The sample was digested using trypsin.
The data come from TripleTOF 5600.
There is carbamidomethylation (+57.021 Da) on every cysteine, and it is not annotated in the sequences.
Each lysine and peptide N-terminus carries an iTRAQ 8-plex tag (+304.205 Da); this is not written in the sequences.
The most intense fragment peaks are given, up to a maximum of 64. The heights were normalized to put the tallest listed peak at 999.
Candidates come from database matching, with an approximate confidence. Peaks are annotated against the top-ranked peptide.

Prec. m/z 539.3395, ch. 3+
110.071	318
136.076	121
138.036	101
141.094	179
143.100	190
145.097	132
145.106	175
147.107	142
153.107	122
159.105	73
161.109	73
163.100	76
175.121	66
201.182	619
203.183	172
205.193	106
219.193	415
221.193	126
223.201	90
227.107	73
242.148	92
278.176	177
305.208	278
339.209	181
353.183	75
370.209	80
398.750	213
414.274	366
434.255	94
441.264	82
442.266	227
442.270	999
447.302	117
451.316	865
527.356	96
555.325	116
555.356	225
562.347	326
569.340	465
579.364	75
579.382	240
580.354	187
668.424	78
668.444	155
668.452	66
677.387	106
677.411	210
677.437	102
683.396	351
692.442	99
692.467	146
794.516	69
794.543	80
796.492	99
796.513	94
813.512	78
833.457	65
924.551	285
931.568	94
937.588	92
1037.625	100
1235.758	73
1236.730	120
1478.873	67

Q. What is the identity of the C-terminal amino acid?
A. Lysine, symbol K.

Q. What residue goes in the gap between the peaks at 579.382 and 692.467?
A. The observed gap, 113.085, agrees with the residue mass of leucine or isoleucine (L/I), 113.084.

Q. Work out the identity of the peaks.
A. 451.316 (y1 +K) | 579.382 (y2 +Q) | 692.467 (y3 +L) | 442.270 (b1 +H) | 555.356 (b2 +I) | 278.176 (b2^2) | 668.444 (b3 +L) | 796.492 (b4 +Q) | 398.750 (b4^2) | 924.551 (b5 +Q) | 1037.625 (b6 +L) | 562.347 (y2-NH3) | 931.568 (y5-NH3) | 579.364 (y7-NH3^2) | 414.274 (a1) | 527.356 (a2) | 242.148 (LQ internal) | 370.209 (LQQ internal) | 110.071 (immonium H)

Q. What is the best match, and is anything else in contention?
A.
#1 HILQQLQK, 0.99

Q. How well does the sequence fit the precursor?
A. m/z (calc) = 539.3416; error = -4.0 ppm.

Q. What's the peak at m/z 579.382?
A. The identity of the m/z 579.382 peak is y2: the last 2 residues (QK), charge 1+.

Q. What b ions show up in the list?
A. b1, b2, b3, b4, b5 and b6.